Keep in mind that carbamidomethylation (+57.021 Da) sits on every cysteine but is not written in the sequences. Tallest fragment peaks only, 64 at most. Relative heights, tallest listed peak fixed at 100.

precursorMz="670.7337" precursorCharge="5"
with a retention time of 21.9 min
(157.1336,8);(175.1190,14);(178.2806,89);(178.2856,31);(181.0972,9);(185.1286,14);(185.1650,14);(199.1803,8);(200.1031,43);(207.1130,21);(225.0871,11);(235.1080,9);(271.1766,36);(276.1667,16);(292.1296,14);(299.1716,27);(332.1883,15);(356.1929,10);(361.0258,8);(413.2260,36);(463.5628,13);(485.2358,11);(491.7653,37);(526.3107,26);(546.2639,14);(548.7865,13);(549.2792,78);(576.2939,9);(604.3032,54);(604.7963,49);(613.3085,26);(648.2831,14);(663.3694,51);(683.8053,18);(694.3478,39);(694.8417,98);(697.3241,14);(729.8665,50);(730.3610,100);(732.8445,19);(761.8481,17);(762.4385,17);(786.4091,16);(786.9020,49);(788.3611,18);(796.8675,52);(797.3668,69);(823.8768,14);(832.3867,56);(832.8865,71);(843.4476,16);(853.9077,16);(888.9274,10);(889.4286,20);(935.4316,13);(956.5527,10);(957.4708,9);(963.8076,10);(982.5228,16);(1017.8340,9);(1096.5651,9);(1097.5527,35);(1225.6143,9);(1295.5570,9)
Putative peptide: KGAIGEGM[Oxidation]VFKDTDEALLAYQNGYVHLHTR - very likely, 90%
PTMs: oxidation on M8
Calculated monoisotopic mass: 3348.6561 Da
Error: -7.2 ppm
Intensity explained: 25%
Observed mass: 3348.632 Da
Order not shown by the fragments: K1-L17, Y20-Q21, G23-Y24
Fragment assignments:
(157.1336,8) = unknown;(175.1190,14) = y1;(178.2806,89) = unknown;(178.2856,31) = unknown;(181.0972,9) = unknown;(185.1286,14) = unknown;(185.1650,14) = unknown;(199.1803,8) = unknown;(200.1031,43) = unknown;(207.1130,21) = unknown;(225.0871,11) = unknown;(235.1080,9) = unknown;(271.1766,36) = unknown;(276.1667,16) = y2;(292.1296,14) = unknown;(299.1716,27) = internal GAIG;(332.1883,15) = y5++;(356.1929,10) = unknown;(361.0258,8) = unknown;(413.2260,36) = y3;(463.5628,13) = unknown;(485.2358,11) = unknown;(491.7653,37) = y8++;(526.3107,26) = y4;(546.2639,14) = unknown;(548.7865,13) = y9++;(549.2792,78) = unknown;(576.2939,9) = unknown;(604.3032,54) = y10-NH3++;(604.7963,49) = unknown;(613.3085,26) = unknown;(648.2831,14) = unknown;(663.3694,51) = y5;(683.8053,18) = unknown;(694.3478,39) = y11++;(694.8417,98) = unknown;(697.3241,14) = unknown;(729.8665,50) = y12++;(730.3610,100) = unknown;(732.8445,19) = unknown;(761.8481,17) = unknown;(762.4385,17) = y6;(786.4091,16) = y13++;(786.9020,49) = unknown;(788.3611,18) = unknown;(796.8675,52) = unknown;(797.3668,69) = unknown;(823.8768,14) = unknown;(832.3867,56) = unknown;(832.8865,71) = unknown;(843.4476,16) = unknown;(853.9077,16) = unknown;(888.9274,10) = unknown;(889.4286,20) = unknown;(935.4316,13) = unknown;(956.5527,10) = unknown;(957.4708,9) = unknown;(963.8076,10) = unknown;(982.5228,16) = y8;(1017.8340,9) = unknown;(1096.5651,9) = y9;(1097.5527,35) = unknown;(1225.6143,9) = unknown;(1295.5570,9) = unknown

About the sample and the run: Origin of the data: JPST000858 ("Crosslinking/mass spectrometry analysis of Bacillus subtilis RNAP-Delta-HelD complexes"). Sulfo-SDA photo-crosslinking, SDS-PAGE band excision, in-gel digestion, StageTip desalting; 10% injected directly, 90% SEC-fractionated (Superdex Peptide); C18 nanoLC, Orbitrap Fusion Lumos DDA, HCD, charge 3-7+. Experimental condition: organism: Bacillus subtilis; material: purified RNA polymerase complex; genotype: RNAP from helD and rpoE (delta) deletion strain; treatment: none (RNAP alone); extract: SEC-enriched crosslinked peptides; fraction: SEC fraction 5. Protein cleavage by trypsin. MS instrument: Orbitrap Fusion Lumos.